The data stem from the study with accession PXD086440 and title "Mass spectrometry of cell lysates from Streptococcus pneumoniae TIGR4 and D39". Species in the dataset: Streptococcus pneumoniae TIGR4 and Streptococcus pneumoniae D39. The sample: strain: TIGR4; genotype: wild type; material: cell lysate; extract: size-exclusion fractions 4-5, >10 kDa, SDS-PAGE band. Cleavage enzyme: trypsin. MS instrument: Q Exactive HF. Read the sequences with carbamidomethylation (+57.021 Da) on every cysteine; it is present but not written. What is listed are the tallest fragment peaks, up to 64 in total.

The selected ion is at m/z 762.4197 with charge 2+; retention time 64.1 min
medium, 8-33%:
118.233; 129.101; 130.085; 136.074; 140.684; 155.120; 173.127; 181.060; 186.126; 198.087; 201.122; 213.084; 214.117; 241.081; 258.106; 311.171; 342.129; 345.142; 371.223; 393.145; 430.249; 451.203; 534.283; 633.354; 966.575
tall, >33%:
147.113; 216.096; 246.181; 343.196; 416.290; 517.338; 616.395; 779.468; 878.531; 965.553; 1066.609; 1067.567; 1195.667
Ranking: {"LSQETSVYVTGIVK": "99%"}
Modifications: none
Bonds covered: 11 of 13
Source protein: Asparagine--tRNA ligase (asnS, Q04JK7)
Residues: 73-86
Taxon: Streptococcus pneumoniae
Precursor neutral mass: 1522.825 Da
Ions assigned: 779.47 y7 | 1066.61 y10 | 517.34 y5 | 616.40 y6 | 216.10 int(SQ) | 878.53 y8 | 246.18 y2 | 965.55 y9 | 1195.67 y11 | 416.29 y4 | 147.11 y1 | 345.14 int(SQE) | 311.17 b3-18 | 201.12 b2 | 173.13 a2 | 129.10 y1-18 | 136.07 imm Y | 130.09 y1-17 | 198.09 int(SQ-18)